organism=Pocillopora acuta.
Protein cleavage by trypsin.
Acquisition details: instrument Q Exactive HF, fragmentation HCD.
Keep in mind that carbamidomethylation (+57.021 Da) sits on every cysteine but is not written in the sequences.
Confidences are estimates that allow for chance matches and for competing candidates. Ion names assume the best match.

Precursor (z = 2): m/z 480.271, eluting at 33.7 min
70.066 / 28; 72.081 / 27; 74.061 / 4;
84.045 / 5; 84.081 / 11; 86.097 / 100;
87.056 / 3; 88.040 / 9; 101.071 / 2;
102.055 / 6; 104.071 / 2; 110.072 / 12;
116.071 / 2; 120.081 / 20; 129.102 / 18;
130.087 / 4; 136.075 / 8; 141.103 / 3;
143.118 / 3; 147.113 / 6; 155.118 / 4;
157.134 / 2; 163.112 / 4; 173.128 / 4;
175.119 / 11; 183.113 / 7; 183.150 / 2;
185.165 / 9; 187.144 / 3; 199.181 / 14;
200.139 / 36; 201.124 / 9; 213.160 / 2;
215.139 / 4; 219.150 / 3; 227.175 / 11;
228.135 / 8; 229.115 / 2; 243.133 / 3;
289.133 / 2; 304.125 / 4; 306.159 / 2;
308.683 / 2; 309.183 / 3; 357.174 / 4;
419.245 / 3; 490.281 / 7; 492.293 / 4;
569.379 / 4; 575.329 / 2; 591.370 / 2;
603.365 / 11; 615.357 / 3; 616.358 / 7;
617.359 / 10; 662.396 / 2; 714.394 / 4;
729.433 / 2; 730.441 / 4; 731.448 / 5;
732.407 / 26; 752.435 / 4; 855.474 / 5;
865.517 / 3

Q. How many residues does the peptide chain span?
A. A total of 8 residues.

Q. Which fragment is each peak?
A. {"y1 +R": 175.119, "y2 +M": 306.159, "y3 +I": 419.245, "y4 +A": 490.281, "y5 +L": 603.365, "y6 +E": 732.407, "b2 +NI": 228.135, "b3 +E": 357.174, "y2-NH3": 289.133, "y6-H2O": 714.394, "a1": 87.056, "a2": 200.139, "IE-CO internal": 215.139, "IE internal": 243.133, "immonium E-H2O": 84.045, "immonium L/I": 86.097, "immonium E": 102.055}

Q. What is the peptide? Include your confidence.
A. NIELAIMR
Reliability: very high
Competing matches: none in contention

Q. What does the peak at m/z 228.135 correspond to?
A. It is b2 at m/z 228.135: the first 2 residues (NI), charge 1+.

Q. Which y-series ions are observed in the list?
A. y1, y2, y3, y4, y5 and y6.

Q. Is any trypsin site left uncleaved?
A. It has none.